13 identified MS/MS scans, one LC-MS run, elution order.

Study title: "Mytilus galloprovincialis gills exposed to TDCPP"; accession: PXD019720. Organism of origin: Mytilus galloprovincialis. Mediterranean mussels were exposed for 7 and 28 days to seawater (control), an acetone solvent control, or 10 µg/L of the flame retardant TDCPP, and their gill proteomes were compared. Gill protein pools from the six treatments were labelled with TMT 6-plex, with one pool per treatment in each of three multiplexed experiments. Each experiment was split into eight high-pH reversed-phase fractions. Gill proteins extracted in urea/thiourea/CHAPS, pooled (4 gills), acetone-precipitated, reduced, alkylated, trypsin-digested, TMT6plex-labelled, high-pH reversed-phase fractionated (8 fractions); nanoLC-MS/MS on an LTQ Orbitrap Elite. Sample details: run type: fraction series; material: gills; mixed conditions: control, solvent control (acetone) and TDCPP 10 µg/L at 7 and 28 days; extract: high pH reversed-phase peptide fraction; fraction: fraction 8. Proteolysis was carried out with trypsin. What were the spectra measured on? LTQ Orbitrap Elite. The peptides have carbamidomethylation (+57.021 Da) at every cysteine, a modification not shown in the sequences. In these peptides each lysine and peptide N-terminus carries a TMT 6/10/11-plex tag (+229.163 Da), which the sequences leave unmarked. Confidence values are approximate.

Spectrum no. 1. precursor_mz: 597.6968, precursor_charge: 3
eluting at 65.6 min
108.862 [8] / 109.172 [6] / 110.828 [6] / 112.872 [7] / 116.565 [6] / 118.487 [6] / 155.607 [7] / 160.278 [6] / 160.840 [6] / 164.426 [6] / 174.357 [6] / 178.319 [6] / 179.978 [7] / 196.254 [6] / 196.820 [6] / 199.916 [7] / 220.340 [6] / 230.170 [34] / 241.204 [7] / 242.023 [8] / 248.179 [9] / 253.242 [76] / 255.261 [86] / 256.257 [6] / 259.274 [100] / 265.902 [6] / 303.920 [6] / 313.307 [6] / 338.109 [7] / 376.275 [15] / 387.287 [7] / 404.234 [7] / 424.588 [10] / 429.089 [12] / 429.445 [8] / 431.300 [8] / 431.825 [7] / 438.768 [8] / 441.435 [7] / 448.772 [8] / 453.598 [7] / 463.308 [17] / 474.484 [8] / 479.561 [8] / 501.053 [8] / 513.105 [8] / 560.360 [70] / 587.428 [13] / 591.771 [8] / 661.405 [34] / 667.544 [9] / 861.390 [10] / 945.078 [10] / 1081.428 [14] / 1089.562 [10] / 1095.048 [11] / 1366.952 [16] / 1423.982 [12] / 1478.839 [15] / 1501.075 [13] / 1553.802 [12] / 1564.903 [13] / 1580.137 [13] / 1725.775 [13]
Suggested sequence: KVCNAVTPSK (0.98)
Modified residues: only the fixed ones
Calculated mass: 1790.0693 Da
Bond coverage: 5 of 9
Protein: methenyltetrahydrofolate cyclohydrolase (MGAL_10B068660, A0A8B6ES68)
What each peak is: {"y3": 560.360, "intact tag": 230.170, "y4": 661.405, "y2": 463.308, "y1": 376.275, "b1": 587.428}

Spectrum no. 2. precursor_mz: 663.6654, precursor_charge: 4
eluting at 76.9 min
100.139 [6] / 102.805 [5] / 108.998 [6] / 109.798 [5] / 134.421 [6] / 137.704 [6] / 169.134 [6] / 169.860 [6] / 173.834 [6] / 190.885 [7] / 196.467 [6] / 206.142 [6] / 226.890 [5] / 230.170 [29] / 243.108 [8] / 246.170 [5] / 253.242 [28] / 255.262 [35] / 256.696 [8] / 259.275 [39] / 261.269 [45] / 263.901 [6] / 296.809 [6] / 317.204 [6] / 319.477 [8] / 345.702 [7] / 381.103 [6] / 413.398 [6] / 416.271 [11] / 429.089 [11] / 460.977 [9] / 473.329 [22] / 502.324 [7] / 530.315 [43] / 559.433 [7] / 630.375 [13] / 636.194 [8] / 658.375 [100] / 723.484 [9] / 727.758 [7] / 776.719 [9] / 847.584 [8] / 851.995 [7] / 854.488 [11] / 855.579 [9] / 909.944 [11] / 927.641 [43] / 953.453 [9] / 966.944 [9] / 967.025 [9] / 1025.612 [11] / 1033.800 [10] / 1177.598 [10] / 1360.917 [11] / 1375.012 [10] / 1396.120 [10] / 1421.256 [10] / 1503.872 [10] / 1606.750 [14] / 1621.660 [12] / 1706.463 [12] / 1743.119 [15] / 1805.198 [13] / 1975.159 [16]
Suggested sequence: SVNQPVQNVTAKPKPK (0.90)
Modified residues: only the fixed ones
Calculated mass: 2650.6305 Da
Bond coverage: 7 of 15
What each peak is: {"b4": 658.375, "b3": 530.315, "y4": 927.641, "intact tag": 230.170, "y2": 473.329, "a4": 630.375, "b6": 854.488, "b2": 416.271, "a3": 502.324, "b1": 317.204}

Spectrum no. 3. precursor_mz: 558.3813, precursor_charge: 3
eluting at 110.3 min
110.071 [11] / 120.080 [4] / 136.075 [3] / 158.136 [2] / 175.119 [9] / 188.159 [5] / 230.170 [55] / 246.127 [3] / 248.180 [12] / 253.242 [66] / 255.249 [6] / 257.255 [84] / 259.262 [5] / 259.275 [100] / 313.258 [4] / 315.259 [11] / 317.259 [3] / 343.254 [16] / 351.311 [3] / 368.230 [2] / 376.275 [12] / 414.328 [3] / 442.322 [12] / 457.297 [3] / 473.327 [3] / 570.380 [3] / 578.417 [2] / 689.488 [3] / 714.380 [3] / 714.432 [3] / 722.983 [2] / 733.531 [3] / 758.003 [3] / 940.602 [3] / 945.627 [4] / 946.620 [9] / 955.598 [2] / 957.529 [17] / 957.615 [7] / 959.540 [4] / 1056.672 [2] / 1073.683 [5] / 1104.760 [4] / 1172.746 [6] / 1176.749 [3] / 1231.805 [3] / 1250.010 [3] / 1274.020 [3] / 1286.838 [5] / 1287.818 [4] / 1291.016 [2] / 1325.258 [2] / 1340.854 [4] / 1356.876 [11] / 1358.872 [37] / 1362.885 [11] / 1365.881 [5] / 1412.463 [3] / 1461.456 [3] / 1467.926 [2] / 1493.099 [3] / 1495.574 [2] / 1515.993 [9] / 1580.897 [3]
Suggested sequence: LVQGSLLKK (0.90)
Modified residues: only the fixed ones
Calculated mass: 1672.1220 Da
Bond coverage: 6 of 8
Protein: DNA sliding clamp PCNA (MGAL_10B035021, A0A8B6DWP9)
What each peak is: {"intact tag": 230.170, "b1": 343.254, "y1": 376.275, "b2": 442.322, "a1": 315.259, "y7": 1231.805, "y2": 733.531, "b5": 714.432, "a2": 414.328, "b3": 570.380, "b7": 940.602}

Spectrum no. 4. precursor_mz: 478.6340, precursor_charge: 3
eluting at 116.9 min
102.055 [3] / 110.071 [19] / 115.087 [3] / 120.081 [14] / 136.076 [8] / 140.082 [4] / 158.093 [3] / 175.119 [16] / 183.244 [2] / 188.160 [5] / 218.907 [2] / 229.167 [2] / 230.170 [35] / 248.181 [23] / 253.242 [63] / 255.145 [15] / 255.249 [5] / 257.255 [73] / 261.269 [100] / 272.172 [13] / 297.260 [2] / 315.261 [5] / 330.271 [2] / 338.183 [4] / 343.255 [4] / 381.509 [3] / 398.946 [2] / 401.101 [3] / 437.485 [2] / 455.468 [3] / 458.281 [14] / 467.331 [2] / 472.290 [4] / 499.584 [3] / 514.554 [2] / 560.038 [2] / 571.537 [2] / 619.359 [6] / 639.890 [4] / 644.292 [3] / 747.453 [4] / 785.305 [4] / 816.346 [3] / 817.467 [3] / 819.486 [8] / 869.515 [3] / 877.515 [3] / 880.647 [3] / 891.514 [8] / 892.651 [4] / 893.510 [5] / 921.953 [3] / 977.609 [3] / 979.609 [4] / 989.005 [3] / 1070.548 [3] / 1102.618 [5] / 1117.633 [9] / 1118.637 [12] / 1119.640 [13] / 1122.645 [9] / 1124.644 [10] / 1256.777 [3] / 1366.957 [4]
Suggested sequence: LDKFSIPR (0.99)
Modified residues: only the fixed ones
Calculated mass: 1432.8808 Da
Bond coverage: 6 of 7
Protein: long-chain-fatty-acid--CoA ligase (MGAL_10B058556, A0A8B6EWM2)
What each peak is: {"intact tag": 230.170, "y1": 175.119, "y2-NH3": 255.145, "b2": 458.281, "imm F": 120.081, "y2": 272.172, "y5": 619.359, "a1": 315.261, "y4": 472.290, "b1": 343.255, "y1-NH3": 158.093}

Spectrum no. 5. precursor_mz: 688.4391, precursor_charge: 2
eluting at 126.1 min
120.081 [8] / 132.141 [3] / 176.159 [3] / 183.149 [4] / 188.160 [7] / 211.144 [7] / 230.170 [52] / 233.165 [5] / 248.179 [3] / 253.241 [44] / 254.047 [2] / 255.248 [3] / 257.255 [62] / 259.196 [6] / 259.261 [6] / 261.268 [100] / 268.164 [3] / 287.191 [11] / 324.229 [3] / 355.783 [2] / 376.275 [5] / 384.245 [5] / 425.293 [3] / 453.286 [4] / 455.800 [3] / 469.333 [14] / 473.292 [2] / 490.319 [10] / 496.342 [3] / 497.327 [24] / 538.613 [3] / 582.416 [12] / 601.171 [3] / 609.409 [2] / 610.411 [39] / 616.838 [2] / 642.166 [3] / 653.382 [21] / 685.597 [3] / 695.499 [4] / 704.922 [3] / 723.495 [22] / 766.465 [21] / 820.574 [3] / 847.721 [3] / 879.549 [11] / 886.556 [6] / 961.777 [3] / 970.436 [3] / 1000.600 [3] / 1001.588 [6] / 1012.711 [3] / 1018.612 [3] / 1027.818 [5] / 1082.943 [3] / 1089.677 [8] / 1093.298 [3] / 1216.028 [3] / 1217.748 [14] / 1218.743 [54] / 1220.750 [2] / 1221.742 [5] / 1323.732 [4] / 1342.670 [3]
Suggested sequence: GPLIIYNK (0.99)
Modified residues: only the fixed ones
Calculated mass: 1374.8641 Da
Bond coverage: 7 of 7
What each peak is: {"intact tag": 230.170, "b4": 610.411, "b3": 497.327, "b5": 723.495, "y4": 766.465, "y3": 653.382, "a3": 469.333, "a4": 582.416, "b1": 287.191, "y5": 879.549, "y2": 490.319, "y7": 1089.677, "a1": 259.196, "b6": 886.556, "y1": 376.275, "b2": 384.245, "a5": 695.499, "int(PLI)": 324.229, "b7": 1000.600, "y2-NH3": 473.292}

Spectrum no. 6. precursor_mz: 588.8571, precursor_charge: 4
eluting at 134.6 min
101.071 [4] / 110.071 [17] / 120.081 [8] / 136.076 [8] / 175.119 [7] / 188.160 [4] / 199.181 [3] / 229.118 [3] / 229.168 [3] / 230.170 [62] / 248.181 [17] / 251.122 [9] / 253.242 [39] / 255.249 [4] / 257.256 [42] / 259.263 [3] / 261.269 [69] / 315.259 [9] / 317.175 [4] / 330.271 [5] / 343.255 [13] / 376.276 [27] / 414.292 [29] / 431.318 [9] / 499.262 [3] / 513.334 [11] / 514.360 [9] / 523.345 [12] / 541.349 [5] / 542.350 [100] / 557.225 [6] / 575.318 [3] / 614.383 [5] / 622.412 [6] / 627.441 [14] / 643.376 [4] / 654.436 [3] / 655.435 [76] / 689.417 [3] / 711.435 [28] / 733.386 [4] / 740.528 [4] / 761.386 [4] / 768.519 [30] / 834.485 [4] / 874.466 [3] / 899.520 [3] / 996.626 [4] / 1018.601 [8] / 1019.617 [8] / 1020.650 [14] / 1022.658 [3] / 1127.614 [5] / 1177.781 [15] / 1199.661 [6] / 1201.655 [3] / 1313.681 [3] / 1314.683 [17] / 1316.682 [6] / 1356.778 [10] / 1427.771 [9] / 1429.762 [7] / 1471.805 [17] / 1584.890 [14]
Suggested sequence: IAQLLIDAGCKPTHK (0.99)
Modified residues: only the fixed ones
Calculated mass: 2351.3968 Da
Bond coverage: 12 of 14
Protein: Poly [ADP-ribose] polymerase (MGAL_10B032600, A0A8B6CYA7)
What each peak is: {"b3": 542.350, "b4": 655.435, "intact tag": 230.170, "b5": 768.519, "b2": 414.292, "y4": 711.435, "y1": 376.276, "y9": 1471.805, "imm H": 110.071, "a4": 627.441, "y10": 1584.890, "b1": 343.255, "y2": 513.334, "y8": 1356.778, "a1": 315.259, "a3": 514.360, "y3": 614.383, "b7": 996.626, "imm Q": 101.071, "a5": 740.528, "y7++": 643.376, "int(ID)": 229.118, "int(GCK)": 575.318}

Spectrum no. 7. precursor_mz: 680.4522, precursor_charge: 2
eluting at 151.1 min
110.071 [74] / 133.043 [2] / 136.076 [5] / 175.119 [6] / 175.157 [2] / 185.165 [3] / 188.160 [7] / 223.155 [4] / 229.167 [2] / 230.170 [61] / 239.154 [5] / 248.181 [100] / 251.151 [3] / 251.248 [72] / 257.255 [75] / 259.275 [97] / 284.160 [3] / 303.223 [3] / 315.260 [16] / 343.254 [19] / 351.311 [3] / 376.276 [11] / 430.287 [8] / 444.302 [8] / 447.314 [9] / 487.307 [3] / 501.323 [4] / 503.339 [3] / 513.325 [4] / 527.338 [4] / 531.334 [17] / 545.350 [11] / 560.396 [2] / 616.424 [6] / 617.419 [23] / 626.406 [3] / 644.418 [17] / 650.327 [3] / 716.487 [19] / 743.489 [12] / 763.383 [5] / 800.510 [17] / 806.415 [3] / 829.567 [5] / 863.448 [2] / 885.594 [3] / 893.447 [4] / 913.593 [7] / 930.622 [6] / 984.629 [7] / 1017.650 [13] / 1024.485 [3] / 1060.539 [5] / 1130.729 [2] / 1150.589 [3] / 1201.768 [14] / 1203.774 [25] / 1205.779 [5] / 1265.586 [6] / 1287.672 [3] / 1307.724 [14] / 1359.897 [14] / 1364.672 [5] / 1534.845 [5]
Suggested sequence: LSTIVGLAK (0.99)
Modified residues: only the fixed ones
Calculated mass: 1358.8903 Da
Bond coverage: 8 of 8
Protein: Succinate--CoA ligase [ADP-forming] subunit beta, mitochondrial (MGAL_10B061959, A0A8B6DSZ3)
What each peak is: {"intact tag": 230.170, "y4": 617.419, "y5": 716.487, "b1": 343.254, "b4": 644.418, "b3": 531.334, "b6": 800.510, "a1": 315.260, "p": 1359.897, "y8": 1017.650, "b5": 743.489, "y1": 376.276, "y2": 447.314, "b2": 430.287, "b7": 913.593, "b8": 984.629, "a4": 616.424, "y7": 930.622, "y6": 829.567, "b3-H2O": 513.325, "a3": 503.339, "a7": 885.594, "b4-H2O": 626.406, "y3": 560.396}

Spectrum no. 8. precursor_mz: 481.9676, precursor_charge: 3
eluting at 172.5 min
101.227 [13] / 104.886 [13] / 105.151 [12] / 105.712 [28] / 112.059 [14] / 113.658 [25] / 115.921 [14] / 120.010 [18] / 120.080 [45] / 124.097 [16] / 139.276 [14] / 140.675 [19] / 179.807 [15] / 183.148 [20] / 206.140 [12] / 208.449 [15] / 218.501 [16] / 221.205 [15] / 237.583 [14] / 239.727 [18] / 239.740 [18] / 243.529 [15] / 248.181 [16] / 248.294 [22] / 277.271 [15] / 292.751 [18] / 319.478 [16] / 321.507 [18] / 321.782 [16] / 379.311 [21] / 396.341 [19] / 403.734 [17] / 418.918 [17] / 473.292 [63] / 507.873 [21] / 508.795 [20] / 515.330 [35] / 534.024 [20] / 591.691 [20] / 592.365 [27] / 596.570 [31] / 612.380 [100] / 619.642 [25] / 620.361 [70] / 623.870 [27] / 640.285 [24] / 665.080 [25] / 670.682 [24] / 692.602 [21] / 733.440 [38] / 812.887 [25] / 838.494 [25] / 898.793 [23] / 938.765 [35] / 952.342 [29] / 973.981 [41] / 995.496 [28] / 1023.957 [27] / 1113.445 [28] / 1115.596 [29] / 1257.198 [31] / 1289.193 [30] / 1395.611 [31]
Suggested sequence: TAAFLVPILNR (0.99)
Modified residues: only the fixed ones
Calculated mass: 1442.8812 Da
Bond coverage: 5 of 10
Protein: RNA helicase (MGAL_10B055358, A0A8B6C6W9)
What each peak is: {"y5": 612.380, "b4": 620.361, "b3": 473.292, "imm F": 120.080, "b5": 733.440, "y4": 515.330, "a4": 592.365}

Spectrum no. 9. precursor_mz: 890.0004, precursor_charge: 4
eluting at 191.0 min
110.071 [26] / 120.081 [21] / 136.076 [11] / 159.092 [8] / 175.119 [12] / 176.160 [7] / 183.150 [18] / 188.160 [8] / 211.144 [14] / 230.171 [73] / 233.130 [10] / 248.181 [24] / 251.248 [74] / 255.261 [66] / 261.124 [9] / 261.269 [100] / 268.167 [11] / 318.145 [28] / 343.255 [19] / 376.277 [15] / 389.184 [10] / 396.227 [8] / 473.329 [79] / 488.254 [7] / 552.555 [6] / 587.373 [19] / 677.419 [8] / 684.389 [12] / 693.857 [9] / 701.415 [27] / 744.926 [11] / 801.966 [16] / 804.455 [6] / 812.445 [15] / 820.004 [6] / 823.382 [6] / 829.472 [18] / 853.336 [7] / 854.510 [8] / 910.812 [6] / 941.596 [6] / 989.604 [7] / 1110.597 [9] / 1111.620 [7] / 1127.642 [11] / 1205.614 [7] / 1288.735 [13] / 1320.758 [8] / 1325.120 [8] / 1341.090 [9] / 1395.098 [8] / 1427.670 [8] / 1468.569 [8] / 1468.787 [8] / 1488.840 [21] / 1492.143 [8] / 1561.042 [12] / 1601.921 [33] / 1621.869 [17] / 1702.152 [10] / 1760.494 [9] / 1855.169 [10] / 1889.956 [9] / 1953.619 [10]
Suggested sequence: IPNKDFDVTLPYGAVMPLGQLQNNPK (0.90)
Modified residues: only the fixed ones
Calculated mass: 3555.9732 Da
Bond coverage: 11 of 25
Protein: Poly [ADP-ribose] polymerase (MGAL_10B032600, A0A8B6CYA7)
What each peak is: {"y2": 473.329, "intact tag": 230.171, "b10": 1601.921, "int(PYG)": 318.145, "y4": 701.415, "b9": 1488.840, "imm F": 120.081, "b1": 343.255, "y3": 587.373, "y5": 829.472, "y1": 376.277, "y5-NH3": 812.445, "b7": 1288.735, "y4-NH3": 684.389, "int(PLG)": 268.167, "y8": 1127.642, "b9++": 744.926, "imm Y": 136.076, "int(PYGA)": 389.184, "b16++": 1110.597, "int(PLGQ)": 396.227, "y10-NH3": 1320.758, "int(PYGAV)": 488.254}

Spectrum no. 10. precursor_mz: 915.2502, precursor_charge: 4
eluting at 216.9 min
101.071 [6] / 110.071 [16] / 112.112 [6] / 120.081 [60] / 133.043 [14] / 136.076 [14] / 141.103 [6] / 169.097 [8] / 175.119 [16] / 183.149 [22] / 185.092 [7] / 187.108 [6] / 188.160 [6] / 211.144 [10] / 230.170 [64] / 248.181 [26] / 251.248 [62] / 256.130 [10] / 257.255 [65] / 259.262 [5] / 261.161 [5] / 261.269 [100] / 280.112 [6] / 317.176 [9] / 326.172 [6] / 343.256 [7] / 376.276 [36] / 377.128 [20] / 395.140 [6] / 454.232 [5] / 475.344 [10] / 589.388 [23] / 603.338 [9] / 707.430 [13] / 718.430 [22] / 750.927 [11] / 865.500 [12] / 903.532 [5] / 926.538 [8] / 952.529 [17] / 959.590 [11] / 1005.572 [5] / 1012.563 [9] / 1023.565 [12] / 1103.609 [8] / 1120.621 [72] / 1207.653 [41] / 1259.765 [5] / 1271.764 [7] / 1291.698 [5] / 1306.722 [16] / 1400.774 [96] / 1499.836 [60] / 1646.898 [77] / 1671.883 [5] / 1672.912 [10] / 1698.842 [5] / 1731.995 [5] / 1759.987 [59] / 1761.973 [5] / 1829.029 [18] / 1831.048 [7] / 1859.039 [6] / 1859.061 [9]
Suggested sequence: LRPLSYPQTDVFLVCFSVVSPASFENVK (0.99)
Modified residues: only the fixed ones
Calculated mass: 3656.9682 Da
Bond coverage: 17 of 27
Protein: Cell division control protein 42 (MGAL_10B017043, A0A8B6BFM8)
What each peak is: {"b10": 1400.774, "b12": 1646.898, "y8": 1120.621, "intact tag": 230.170, "imm F": 120.081, "b11": 1499.836, "b13": 1759.987, "y9": 1207.653, "y1": 376.276, "y3": 589.388, "int(PL-CO)": 183.149, "y4": 718.430, "int(CFS-H2O)": 377.128, "y6": 952.529, "y10": 1306.722, "imm C(cam)": 133.043, "imm Y": 136.076, "y5": 865.500, "y7": 1023.565, "b6": 959.590, "y2": 475.344, "int(SPA)": 256.130, "int(PL)": 211.144, "b14": 1859.061, "int(PA)": 169.097, "int(SP)": 185.092, "b1": 343.256, "int(CFS)": 395.140, "imm Q": 101.071, "int(PA-CO)": 141.103, "int(SV)": 187.108, "int(FL)": 261.161, "a13": 1731.995}

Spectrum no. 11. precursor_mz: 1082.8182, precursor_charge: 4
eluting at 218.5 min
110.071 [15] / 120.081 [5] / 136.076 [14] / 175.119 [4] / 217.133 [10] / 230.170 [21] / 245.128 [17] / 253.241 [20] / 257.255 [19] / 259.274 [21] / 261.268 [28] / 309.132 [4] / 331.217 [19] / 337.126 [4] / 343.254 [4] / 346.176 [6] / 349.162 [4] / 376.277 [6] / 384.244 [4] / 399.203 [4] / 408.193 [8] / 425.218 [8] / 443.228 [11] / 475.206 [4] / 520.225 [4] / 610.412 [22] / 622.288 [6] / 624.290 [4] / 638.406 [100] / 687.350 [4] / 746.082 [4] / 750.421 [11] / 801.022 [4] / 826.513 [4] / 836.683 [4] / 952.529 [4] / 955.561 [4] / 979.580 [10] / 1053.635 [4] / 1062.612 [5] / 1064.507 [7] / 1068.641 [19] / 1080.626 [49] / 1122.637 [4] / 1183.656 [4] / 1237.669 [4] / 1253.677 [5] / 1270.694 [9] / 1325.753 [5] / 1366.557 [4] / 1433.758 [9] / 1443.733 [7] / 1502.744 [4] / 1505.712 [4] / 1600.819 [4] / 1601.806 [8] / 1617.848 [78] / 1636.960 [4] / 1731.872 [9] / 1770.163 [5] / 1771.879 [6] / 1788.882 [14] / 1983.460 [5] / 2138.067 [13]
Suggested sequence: TPPLPPFTPFYVDLTYIPNHGNPSYSDIEFFKR (0.90)
Modified residues: only the fixed ones
Calculated mass: 4327.2400 Da
Bond coverage: 15 of 32
Protein: Microtubule-associated protein 1 (MGAL_10B001951, A0A8B6FCP0)
What each peak is: {"b4": 638.406, "y11": 1617.848, "b8": 1080.626, "a4": 610.412, "intact tag": 230.170, "b1": 331.217, "y6": 1068.641, "int(PF)": 245.128, "imm H": 110.071, "imm Y": 136.076, "y13": 1788.882, "int(PPFT)": 443.228, "b7": 979.580, "int(PF-CO)": 217.133, "y8": 1270.694, "y12": 1731.872, "y9": 1433.758, "int(PFY)": 408.193, "y13-NH3": 1771.879, "int(PFYVD)": 622.288, "int(PFT)": 346.176, "imm F": 120.081, "b8-H2O": 1062.612, "y8-NH3": 1253.677, "int(PNH)": 349.162, "y5": 955.561, "int(NHG)": 309.132, "int(PNHGN)": 520.225, "y4": 826.513, "y1": 175.119, "y11-NH3": 1600.819, "int(PPFTPF)": 687.350, "y7": 1183.656, "y23++": 1502.744}

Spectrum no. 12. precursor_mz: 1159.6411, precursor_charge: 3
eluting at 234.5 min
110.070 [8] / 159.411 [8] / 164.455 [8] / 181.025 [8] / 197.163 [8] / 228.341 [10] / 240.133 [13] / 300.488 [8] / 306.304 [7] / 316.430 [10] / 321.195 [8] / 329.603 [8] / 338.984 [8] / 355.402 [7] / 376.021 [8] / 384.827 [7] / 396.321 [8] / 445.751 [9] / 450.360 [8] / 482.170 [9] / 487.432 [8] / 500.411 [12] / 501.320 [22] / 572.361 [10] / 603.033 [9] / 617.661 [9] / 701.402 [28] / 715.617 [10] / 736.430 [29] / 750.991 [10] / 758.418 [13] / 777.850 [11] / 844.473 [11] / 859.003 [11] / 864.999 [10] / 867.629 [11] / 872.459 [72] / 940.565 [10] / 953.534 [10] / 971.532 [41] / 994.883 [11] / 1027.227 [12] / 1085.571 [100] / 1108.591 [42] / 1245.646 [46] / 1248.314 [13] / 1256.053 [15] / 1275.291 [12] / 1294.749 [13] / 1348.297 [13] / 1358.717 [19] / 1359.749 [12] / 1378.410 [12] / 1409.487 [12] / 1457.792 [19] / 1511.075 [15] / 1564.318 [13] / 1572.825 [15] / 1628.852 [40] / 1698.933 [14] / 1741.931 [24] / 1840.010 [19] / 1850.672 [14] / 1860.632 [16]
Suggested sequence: SALAEGNVNPAAVGGVVIGNVLHSAVDTIYIAR (0.90)
Modified residues: only the fixed ones
Calculated mass: 3475.8990 Da
Bond coverage: 14 of 32
What each peak is: {"b9": 1085.571, "b7": 872.459, "y11": 1245.646, "y10": 1108.591, "b8": 971.532, "y15": 1628.852, "y6": 736.430, "b5": 701.402, "y16": 1741.931, "b3": 501.320, "y13": 1457.792, "y12": 1358.717, "int(PAA)": 240.133, "b6": 758.418, "b4": 572.361, "b8-H2O": 953.534, "imm H": 110.070}

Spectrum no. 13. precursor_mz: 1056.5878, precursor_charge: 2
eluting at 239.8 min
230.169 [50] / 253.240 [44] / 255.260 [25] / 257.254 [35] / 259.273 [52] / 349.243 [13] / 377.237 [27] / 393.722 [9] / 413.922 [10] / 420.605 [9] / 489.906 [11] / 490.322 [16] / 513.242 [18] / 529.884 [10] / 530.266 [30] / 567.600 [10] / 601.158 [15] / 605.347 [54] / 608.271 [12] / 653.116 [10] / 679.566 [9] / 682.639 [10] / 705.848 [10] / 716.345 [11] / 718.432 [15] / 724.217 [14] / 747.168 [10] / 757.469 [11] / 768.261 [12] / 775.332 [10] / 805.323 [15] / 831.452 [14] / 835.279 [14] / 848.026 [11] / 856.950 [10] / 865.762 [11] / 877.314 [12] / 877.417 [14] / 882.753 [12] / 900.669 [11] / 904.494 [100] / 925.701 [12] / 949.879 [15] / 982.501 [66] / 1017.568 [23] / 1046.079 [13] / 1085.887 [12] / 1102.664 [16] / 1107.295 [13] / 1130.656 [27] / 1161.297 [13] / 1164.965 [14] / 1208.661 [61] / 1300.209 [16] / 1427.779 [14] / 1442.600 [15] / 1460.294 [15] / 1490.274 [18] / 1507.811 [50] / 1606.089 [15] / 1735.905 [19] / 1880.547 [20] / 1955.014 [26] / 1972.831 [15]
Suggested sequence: FLDIADLIPQLNPGGSGR (0.90)
Modified residues: only the fixed ones
Calculated mass: 2111.1578 Da
Bond coverage: 8 of 17
Protein: EF-hand domain-containing protein (MGAL_10B044847, A0A8B6BEK1)
What each peak is: {"b6": 904.494, "y10": 982.501, "y12": 1208.661, "b3": 605.347, "intact tag": 230.169, "y15": 1507.811, "y6": 530.266, "b8": 1130.656, "b1": 377.237, "b7": 1017.568, "y17": 1735.905, "y6-NH3": 513.242, "b2": 490.322, "a8": 1102.664, "b4": 718.432, "a1": 349.243}